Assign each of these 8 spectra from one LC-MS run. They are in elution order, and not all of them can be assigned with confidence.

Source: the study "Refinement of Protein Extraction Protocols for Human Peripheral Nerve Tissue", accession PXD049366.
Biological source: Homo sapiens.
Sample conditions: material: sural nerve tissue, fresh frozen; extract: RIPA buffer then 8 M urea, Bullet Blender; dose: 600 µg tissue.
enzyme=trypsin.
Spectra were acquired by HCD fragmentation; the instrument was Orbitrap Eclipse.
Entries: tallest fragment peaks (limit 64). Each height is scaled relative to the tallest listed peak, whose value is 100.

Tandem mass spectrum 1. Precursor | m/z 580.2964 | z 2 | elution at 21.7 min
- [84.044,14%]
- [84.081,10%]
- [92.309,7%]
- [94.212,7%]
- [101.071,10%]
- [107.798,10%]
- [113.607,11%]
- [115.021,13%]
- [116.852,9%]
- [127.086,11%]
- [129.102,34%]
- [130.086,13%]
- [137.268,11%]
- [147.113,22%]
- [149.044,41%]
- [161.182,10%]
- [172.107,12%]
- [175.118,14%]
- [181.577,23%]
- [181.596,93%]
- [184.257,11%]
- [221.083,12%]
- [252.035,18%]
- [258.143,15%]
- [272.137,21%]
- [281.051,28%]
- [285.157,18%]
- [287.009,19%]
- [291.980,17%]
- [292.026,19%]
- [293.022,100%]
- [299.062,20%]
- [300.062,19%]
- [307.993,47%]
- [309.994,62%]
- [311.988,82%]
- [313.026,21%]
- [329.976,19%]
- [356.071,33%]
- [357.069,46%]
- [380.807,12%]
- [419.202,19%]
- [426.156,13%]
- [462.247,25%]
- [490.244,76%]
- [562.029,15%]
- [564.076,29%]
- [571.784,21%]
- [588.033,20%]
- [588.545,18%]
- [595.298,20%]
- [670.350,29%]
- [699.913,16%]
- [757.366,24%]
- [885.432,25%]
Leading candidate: RDFAPP(+15.99)GQQK
Probability: 70%
Alternatives: none
Ions assigned:
- [84.044,14%] = imm. Q-NH3
- [84.081,10%] = imm. K-NH3
- [92.309,7%] = ?
- [94.212,7%] = ?
- [101.071,10%] = imm. Q
- [107.798,10%] = ?
- [113.607,11%] = ?
- [115.021,13%] = ?
- [116.852,9%] = ?
- [127.086,11%] = ?
- [129.102,34%] = y1-H2O
- [130.086,13%] = y1-NH3
- [137.268,11%] = ?
- [147.113,22%] = y1
- [149.044,41%] = ?
- [161.182,10%] = ?
- [172.107,12%] = ?
- [175.118,14%] = ?
- [181.577,23%] = ?
- [181.596,93%] = ?
- [184.257,11%] = ?
- [221.083,12%] = ?
- [252.035,18%] = ?
- [258.143,15%] = y2-NH3
- [272.137,21%] = b2
- [281.051,28%] = ?
- [285.157,18%] = ?
- [287.009,19%] = ?
- [291.980,17%] = ?
- [292.026,19%] = ?
- [293.022,100%] = ?
- [299.062,20%] = ?
- [300.062,19%] = ?
- [307.993,47%] = ?
- [309.994,62%] = ?
- [311.988,82%] = ?
- [313.026,21%] = ?
- [329.976,19%] = ?
- [356.071,33%] = ?
- [357.069,46%] = ?
- [380.807,12%] = ?
- [419.202,19%] = b3
- [426.156,13%] = ?
- [462.247,25%] = a4
- [490.244,76%] = b4
- [562.029,15%] = ?
- [564.076,29%] = ?
- [571.784,21%] = parent-NH3^2
- [588.033,20%] = ?
- [588.545,18%] = ?
- [595.298,20%] = ?
- [670.350,29%] = y6
- [699.913,16%] = ?
- [757.366,24%] = b7
- [885.432,25%] = b8

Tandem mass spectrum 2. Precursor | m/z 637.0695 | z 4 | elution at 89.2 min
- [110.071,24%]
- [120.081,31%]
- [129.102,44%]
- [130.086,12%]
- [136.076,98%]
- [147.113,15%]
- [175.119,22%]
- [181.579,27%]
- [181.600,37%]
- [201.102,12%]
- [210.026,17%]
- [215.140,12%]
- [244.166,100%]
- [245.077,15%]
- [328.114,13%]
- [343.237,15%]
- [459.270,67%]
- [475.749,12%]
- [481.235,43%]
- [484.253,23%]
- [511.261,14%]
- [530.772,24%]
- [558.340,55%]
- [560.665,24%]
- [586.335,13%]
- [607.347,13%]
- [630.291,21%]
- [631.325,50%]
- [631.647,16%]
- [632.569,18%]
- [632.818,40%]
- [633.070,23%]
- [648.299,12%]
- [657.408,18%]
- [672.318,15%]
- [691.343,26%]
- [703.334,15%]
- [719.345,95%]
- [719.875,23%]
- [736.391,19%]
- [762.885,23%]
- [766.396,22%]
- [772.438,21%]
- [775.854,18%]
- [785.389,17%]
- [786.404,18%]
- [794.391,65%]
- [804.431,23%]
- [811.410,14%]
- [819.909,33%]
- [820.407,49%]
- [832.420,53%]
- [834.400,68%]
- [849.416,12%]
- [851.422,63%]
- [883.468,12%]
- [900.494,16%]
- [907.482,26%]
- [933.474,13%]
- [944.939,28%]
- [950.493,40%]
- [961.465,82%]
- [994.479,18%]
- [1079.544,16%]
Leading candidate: TRPEFYLNSYMN(+0.98)KQDVVNAVR
Probability: 85%
Alternatives: none
Ions assigned:
- [110.071,24%] = ?
- [120.081,31%] = imm. F
- [129.102,44%] = ?
- [130.086,12%] = ?
- [136.076,98%] = imm. Y
- [147.113,15%] = ?
- [175.119,22%] = y1
- [181.579,27%] = ?
- [181.600,37%] = ?
- [201.102,12%] = ?
- [210.026,17%] = ?
- [215.140,12%] = ?
- [244.166,100%] = ?
- [245.077,15%] = ?
- [328.114,13%] = ?
- [343.237,15%] = ?
- [459.270,67%] = y4
- [475.749,12%] = ?
- [481.235,43%] = ?
- [484.253,23%] = b4
- [511.261,14%] = b8^2
- [530.772,24%] = ?
- [558.340,55%] = y5
- [560.665,24%] = ?
- [586.335,13%] = ?
- [607.347,13%] = ?
- [630.291,21%] = b15^3
- [631.325,50%] = b5
- [631.647,16%] = ?
- [632.569,18%] = parent-H2O^4
- [632.818,40%] = parent-NH3^4
- [633.070,23%] = parent-NH3^4 M+1
- [648.299,12%] = ?
- [657.408,18%] = y6
- [672.318,15%] = ?
- [691.343,26%] = ?
- [703.334,15%] = ?
- [719.345,95%] = ?
- [719.875,23%] = ?
- [736.391,19%] = ?
- [762.885,23%] = y13^2
- [766.396,22%] = a6
- [772.438,21%] = y7
- [775.854,18%] = ?
- [785.389,17%] = ?
- [786.404,18%] = ?
- [794.391,65%] = b6
- [804.431,23%] = ?
- [811.410,14%] = ?
- [819.909,33%] = y14^2
- [820.407,49%] = y14^2 M+1
- [832.420,53%] = ?
- [834.400,68%] = ?
- [849.416,12%] = ?
- [851.422,63%] = ?
- [883.468,12%] = y8-NH3
- [900.494,16%] = y8
- [907.482,26%] = b7
- [933.474,13%] = ?
- [944.939,28%] = b15^2
- [950.493,40%] = ?
- [961.465,82%] = ?
- [994.479,18%] = b16^2
- [1079.544,16%] = ?

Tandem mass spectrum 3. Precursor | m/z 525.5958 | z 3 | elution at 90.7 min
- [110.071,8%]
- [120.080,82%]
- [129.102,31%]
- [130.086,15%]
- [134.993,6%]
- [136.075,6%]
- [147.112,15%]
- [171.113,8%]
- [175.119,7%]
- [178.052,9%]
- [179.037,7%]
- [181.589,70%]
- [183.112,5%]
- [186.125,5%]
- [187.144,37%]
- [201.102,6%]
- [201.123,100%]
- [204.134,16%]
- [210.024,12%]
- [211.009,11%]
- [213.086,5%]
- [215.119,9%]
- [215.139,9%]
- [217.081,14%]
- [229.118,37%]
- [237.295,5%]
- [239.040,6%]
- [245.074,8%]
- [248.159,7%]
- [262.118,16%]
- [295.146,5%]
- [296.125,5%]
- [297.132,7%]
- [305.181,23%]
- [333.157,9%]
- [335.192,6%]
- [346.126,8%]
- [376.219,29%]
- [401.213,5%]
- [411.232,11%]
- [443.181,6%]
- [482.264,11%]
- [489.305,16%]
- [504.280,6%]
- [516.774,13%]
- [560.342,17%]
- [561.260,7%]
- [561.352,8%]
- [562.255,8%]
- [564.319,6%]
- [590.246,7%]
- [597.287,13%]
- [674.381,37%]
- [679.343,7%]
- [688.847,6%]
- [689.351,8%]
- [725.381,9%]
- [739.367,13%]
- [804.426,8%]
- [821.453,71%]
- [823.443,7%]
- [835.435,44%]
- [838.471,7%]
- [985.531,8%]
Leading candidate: PTDEFFLKDFSTK
Probability: 99%
Alternatives: none
Ions assigned:
- [110.071,8%] = ?
- [120.080,82%] = imm. F
- [129.102,31%] = y1-H2O
- [130.086,15%] = y1-NH3
- [134.993,6%] = ?
- [136.075,6%] = ?
- [147.112,15%] = y1
- [171.113,8%] = a2
- [175.119,7%] = ?
- [178.052,9%] = ?
- [179.037,7%] = ?
- [181.589,70%] = ?
- [183.112,5%] = ?
- [186.125,5%] = ?
- [187.144,37%] = ?
- [201.102,6%] = ?
- [201.123,100%] = ?
- [204.134,16%] = ?
- [210.024,12%] = ?
- [211.009,11%] = ?
- [213.086,5%] = ?
- [215.119,9%] = ?
- [215.139,9%] = ?
- [217.081,14%] = ?
- [229.118,37%] = ?
- [237.295,5%] = ?
- [239.040,6%] = ?
- [245.074,8%] = ?
- [248.159,7%] = y2
- [262.118,16%] = ?
- [295.146,5%] = ?
- [296.125,5%] = b3-H2O
- [297.132,7%] = ?
- [305.181,23%] = ?
- [333.157,9%] = ?
- [335.192,6%] = y3
- [346.126,8%] = internal TDE
- [376.219,29%] = ?
- [401.213,5%] = ?
- [411.232,11%] = ?
- [443.181,6%] = b4
- [482.264,11%] = y4
- [489.305,16%] = ?
- [504.280,6%] = internal FLKD
- [516.774,13%] = ?
- [560.342,17%] = ?
- [561.260,7%] = ?
- [561.352,8%] = ?
- [562.255,8%] = ?
- [564.319,6%] = ?
- [590.246,7%] = b5
- [597.287,13%] = y5
- [674.381,37%] = ?
- [679.343,7%] = ?
- [688.847,6%] = y11^2
- [689.351,8%] = y11^2 M+1
- [725.381,9%] = y6
- [739.367,13%] = y12^2
- [804.426,8%] = ?
- [821.453,71%] = y7-NH3
- [823.443,7%] = ?
- [835.435,44%] = ?
- [838.471,7%] = y7
- [985.531,8%] = y8

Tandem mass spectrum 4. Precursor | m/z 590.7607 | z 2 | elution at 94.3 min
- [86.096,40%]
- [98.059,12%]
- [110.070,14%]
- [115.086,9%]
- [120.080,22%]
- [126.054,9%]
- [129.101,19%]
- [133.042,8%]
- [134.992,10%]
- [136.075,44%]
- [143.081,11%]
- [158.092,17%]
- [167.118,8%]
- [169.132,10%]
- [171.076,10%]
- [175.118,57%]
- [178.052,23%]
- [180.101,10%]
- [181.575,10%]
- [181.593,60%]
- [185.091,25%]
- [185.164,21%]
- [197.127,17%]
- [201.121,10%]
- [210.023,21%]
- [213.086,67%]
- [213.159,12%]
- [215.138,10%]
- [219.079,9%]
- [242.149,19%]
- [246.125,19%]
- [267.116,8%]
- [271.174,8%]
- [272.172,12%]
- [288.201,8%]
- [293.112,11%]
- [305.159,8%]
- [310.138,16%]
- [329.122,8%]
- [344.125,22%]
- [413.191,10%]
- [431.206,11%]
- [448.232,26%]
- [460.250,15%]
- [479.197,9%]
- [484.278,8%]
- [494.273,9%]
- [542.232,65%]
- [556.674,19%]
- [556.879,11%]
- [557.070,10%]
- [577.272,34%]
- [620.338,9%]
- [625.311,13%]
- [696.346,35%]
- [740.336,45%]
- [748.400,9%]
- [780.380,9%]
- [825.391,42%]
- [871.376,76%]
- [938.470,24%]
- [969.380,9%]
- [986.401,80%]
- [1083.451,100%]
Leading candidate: PPDMYEC(+57.02)LR
Probability: 99%
Alternatives: none
Ions assigned:
- [86.096,40%] = imm. L/I
- [98.059,12%] = ?
- [110.070,14%] = ?
- [115.086,9%] = ?
- [120.080,22%] = ?
- [126.054,9%] = ?
- [129.101,19%] = ?
- [133.042,8%] = imm. C(cam)
- [134.992,10%] = ?
- [136.075,44%] = imm. Y
- [143.081,11%] = ?
- [158.092,17%] = y1-NH3
- [167.118,8%] = a2
- [169.132,10%] = ?
- [171.076,10%] = ?
- [175.118,57%] = y1
- [178.052,23%] = ?
- [180.101,10%] = ?
- [181.575,10%] = ?
- [181.593,60%] = ?
- [185.091,25%] = internal PD-CO
- [185.164,21%] = ?
- [197.127,17%] = ?
- [201.121,10%] = ?
- [210.023,21%] = ?
- [213.086,67%] = internal PD
- [213.159,12%] = ?
- [215.138,10%] = ?
- [219.079,9%] = ?
- [242.149,19%] = ?
- [246.125,19%] = ?
- [267.116,8%] = ?
- [271.174,8%] = y2-NH3
- [272.172,12%] = ?
- [288.201,8%] = y2
- [293.112,11%] = internal YE
- [305.159,8%] = ?
- [310.138,16%] = b3
- [329.122,8%] = ?
- [344.125,22%] = internal PDM
- [413.191,10%] = ?
- [431.206,11%] = y3-NH3
- [448.232,26%] = y3
- [460.250,15%] = ?
- [479.197,9%] = ?
- [484.278,8%] = ?
- [494.273,9%] = ?
- [542.232,65%] = y8^2
- [556.674,19%] = ?
- [556.879,11%] = ?
- [557.070,10%] = ?
- [577.272,34%] = y4
- [620.338,9%] = ?
- [625.311,13%] = ?
- [696.346,35%] = ?
- [740.336,45%] = y5
- [748.400,9%] = ?
- [780.380,9%] = ?
- [825.391,42%] = ?
- [871.376,76%] = y6
- [938.470,24%] = ?
- [969.380,9%] = y7-NH3
- [986.401,80%] = y7
- [1083.451,100%] = y8

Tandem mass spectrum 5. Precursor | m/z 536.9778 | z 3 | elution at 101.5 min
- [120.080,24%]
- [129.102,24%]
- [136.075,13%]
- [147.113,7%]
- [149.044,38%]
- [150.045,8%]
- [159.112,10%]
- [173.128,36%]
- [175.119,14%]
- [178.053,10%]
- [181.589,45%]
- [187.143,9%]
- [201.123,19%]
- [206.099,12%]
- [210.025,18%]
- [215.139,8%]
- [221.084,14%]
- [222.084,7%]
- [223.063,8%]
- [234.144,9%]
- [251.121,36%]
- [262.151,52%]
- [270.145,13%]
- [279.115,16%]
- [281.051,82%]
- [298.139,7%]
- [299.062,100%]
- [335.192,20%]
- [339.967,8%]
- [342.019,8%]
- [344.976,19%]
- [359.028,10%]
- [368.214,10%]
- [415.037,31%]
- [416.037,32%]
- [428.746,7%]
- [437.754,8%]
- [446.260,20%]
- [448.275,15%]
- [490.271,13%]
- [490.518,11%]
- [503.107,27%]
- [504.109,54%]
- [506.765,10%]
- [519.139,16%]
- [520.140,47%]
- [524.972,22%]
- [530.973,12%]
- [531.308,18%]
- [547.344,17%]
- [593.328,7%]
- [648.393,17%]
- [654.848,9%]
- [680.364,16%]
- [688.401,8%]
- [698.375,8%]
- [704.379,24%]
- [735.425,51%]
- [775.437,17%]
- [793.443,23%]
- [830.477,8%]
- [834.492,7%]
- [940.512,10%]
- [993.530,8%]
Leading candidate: LDKFLASVSTVLTSK
Probability: 99%
Alternatives: none
Ions assigned:
- [120.080,24%] = imm. F
- [129.102,24%] = y1-H2O
- [136.075,13%] = ?
- [147.113,7%] = y1
- [149.044,38%] = ?
- [150.045,8%] = ?
- [159.112,10%] = ?
- [173.128,36%] = ?
- [175.119,14%] = ?
- [178.053,10%] = ?
- [181.589,45%] = ?
- [187.143,9%] = ?
- [201.123,19%] = a2
- [206.099,12%] = ?
- [210.025,18%] = ?
- [215.139,8%] = ?
- [221.084,14%] = ?
- [222.084,7%] = ?
- [223.063,8%] = ?
- [234.144,9%] = y2
- [251.121,36%] = ?
- [262.151,52%] = ?
- [270.145,13%] = ?
- [279.115,16%] = ?
- [281.051,82%] = ?
- [298.139,7%] = ?
- [299.062,100%] = ?
- [335.192,20%] = y3
- [339.967,8%] = ?
- [342.019,8%] = ?
- [344.976,19%] = ?
- [359.028,10%] = ?
- [368.214,10%] = y7^2
- [415.037,31%] = ?
- [416.037,32%] = ?
- [428.746,7%] = b8-H2O^2
- [437.754,8%] = b8^2
- [446.260,20%] = ?
- [448.275,15%] = y4
- [490.271,13%] = ?
- [490.518,11%] = ?
- [503.107,27%] = ?
- [504.109,54%] = ?
- [506.765,10%] = ?
- [519.139,16%] = ?
- [520.140,47%] = ?
- [524.972,22%] = ?
- [530.973,12%] = parent-H2O^3
- [531.308,18%] = parent-H2O^3 M+1
- [547.344,17%] = y5
- [593.328,7%] = ?
- [648.393,17%] = y6
- [654.848,9%] = ?
- [680.364,16%] = ?
- [688.401,8%] = b6
- [698.375,8%] = ?
- [704.379,24%] = ?
- [735.425,51%] = y7
- [775.437,17%] = b7
- [793.443,23%] = ?
- [830.477,8%] = ?
- [834.492,7%] = y8
- [940.512,10%] = ?
- [993.530,8%] = ?

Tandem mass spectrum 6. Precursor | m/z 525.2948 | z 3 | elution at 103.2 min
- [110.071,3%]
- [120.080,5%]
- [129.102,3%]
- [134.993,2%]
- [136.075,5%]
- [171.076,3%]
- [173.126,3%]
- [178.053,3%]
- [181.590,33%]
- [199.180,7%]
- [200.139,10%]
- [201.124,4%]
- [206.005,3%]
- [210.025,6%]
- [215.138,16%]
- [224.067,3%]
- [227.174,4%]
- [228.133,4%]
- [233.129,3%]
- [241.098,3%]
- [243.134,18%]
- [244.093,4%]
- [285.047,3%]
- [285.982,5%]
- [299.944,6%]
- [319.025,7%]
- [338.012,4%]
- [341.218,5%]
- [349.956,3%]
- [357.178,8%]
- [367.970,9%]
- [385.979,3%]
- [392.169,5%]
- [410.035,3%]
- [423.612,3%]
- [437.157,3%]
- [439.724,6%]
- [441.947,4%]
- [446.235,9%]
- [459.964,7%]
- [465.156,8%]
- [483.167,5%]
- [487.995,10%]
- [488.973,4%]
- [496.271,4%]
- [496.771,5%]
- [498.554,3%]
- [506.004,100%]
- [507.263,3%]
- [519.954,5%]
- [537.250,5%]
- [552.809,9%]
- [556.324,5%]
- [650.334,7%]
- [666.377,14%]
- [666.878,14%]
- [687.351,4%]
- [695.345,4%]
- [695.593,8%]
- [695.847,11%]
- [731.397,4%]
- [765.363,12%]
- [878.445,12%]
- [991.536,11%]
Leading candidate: LENLLLLDLQHN(-17.03)R
Probability: 70%
Alternatives: none
Ions assigned:
- [110.071,3%] = imm. H
- [120.080,5%] = ?
- [129.102,3%] = ?
- [134.993,2%] = ?
- [136.075,5%] = ?
- [171.076,3%] = ?
- [173.126,3%] = ?
- [178.053,3%] = ?
- [181.590,33%] = ?
- [199.180,7%] = ?
- [200.139,10%] = ?
- [201.124,4%] = ?
- [206.005,3%] = ?
- [210.025,6%] = ?
- [215.138,16%] = a2
- [224.067,3%] = ?
- [227.174,4%] = ?
- [228.133,4%] = ?
- [233.129,3%] = ?
- [241.098,3%] = ?
- [243.134,18%] = b2
- [244.093,4%] = ?
- [285.047,3%] = ?
- [285.982,5%] = ?
- [299.944,6%] = ?
- [319.025,7%] = ?
- [338.012,4%] = ?
- [341.218,5%] = internal NLL
- [349.956,3%] = ?
- [357.178,8%] = b3
- [367.970,9%] = ?
- [385.979,3%] = ?
- [392.169,5%] = y3-NH3
- [410.035,3%] = ?
- [423.612,3%] = ?
- [437.157,3%] = ?
- [439.724,6%] = y7^2
- [441.947,4%] = ?
- [446.235,9%] = ?
- [459.964,7%] = ?
- [465.156,8%] = ?
- [483.167,5%] = ?
- [487.995,10%] = ?
- [488.973,4%] = ?
- [496.271,4%] = y8^2
- [496.771,5%] = y8^2 M+1
- [498.554,3%] = ?
- [506.004,100%] = ?
- [507.263,3%] = ?
- [519.954,5%] = ?
- [537.250,5%] = y4
- [552.809,9%] = y9^2
- [556.324,5%] = ?
- [650.334,7%] = y5
- [666.377,14%] = y11^2
- [666.878,14%] = y11^2 M+1
- [687.351,4%] = ?
- [695.345,4%] = ?
- [695.593,8%] = ?
- [695.847,11%] = ?
- [731.397,4%] = ?
- [765.363,12%] = y6
- [878.445,12%] = y7
- [991.536,11%] = y8

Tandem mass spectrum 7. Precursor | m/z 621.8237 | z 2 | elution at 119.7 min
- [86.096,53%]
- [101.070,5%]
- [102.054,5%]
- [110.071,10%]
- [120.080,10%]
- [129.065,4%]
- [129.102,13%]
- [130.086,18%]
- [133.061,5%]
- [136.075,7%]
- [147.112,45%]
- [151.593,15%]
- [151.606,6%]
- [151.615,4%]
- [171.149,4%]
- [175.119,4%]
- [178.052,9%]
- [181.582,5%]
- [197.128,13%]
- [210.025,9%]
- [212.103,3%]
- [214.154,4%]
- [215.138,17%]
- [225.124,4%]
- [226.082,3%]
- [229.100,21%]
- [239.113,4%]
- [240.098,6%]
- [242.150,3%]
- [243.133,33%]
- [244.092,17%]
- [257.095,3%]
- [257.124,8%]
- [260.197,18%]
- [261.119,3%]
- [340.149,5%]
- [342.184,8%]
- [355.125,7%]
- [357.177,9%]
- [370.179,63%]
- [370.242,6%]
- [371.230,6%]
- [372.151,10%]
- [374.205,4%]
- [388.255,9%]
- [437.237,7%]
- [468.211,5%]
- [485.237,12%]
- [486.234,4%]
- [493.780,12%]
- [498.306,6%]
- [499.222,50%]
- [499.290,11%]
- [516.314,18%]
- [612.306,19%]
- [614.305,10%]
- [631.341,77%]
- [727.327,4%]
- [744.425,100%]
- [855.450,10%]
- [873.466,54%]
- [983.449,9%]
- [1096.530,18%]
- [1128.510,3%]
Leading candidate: C(+39.99)LLELDQQIK
Probability: 75%
Alternatives: none
Ions assigned:
- [86.096,53%] = imm. L/I
- [101.070,5%] = imm. Q
- [102.054,5%] = imm. E
- [110.071,10%] = ?
- [120.080,10%] = ?
- [129.065,4%] = ?
- [129.102,13%] = y1-H2O
- [130.086,18%] = y1-NH3
- [133.061,5%] = ?
- [136.075,7%] = ?
- [147.112,45%] = y1
- [151.593,15%] = ?
- [151.606,6%] = ?
- [151.615,4%] = ?
- [171.149,4%] = ?
- [175.119,4%] = ?
- [178.052,9%] = ?
- [181.582,5%] = ?
- [197.128,13%] = ?
- [210.025,9%] = ?
- [212.103,3%] = ?
- [214.154,4%] = internal QI-CO
- [215.138,17%] = internal LE-CO
- [225.124,4%] = internal LE-H2O
- [226.082,3%] = ?
- [229.100,21%] = a2
- [239.113,4%] = ?
- [240.098,6%] = ?
- [242.150,3%] = internal QI
- [243.133,33%] = internal LE
- [244.092,17%] = internal DQ
- [257.095,3%] = b2
- [257.124,8%] = internal QQ
- [260.197,18%] = y2
- [261.119,3%] = ?
- [340.149,5%] = ?
- [342.184,8%] = a3
- [355.125,7%] = ?
- [357.177,9%] = internal LDQ
- [370.179,63%] = b3
- [370.242,6%] = y3-H2O
- [371.230,6%] = y3-NH3
- [372.151,10%] = internal DQQ
- [374.205,4%] = ?
- [388.255,9%] = y3
- [437.237,7%] = y7^2
- [468.211,5%] = ?
- [485.237,12%] = internal LDQQ
- [486.234,4%] = ?
- [493.780,12%] = y8^2
- [498.306,6%] = y4-H2O
- [499.222,50%] = b4
- [499.290,11%] = y4-NH3
- [516.314,18%] = y4
- [612.306,19%] = b5
- [614.305,10%] = ?
- [631.341,77%] = y5
- [727.327,4%] = b6
- [744.425,100%] = y6
- [855.450,10%] = y7-H2O
- [873.466,54%] = y7
- [983.449,9%] = b8
- [1096.530,18%] = b9
- [1128.510,3%] = ?

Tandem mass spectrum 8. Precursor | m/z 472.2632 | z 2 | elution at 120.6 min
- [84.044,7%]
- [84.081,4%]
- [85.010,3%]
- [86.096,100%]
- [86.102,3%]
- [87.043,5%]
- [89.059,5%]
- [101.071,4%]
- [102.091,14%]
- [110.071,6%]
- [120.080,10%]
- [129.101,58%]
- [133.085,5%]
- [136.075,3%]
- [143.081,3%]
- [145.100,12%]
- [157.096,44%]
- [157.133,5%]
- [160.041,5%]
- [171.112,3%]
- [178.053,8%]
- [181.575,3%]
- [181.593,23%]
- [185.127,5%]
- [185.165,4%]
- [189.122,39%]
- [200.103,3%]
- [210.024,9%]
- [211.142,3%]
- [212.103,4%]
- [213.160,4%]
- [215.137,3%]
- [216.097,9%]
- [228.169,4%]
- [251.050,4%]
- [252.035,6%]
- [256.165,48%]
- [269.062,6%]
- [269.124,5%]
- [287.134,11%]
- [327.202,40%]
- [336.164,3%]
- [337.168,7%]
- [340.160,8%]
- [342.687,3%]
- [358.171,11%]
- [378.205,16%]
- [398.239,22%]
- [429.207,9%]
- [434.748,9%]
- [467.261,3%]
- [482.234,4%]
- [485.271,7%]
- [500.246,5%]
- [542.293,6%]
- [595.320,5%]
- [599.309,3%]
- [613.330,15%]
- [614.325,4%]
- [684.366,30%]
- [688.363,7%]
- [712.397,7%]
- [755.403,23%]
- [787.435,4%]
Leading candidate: none found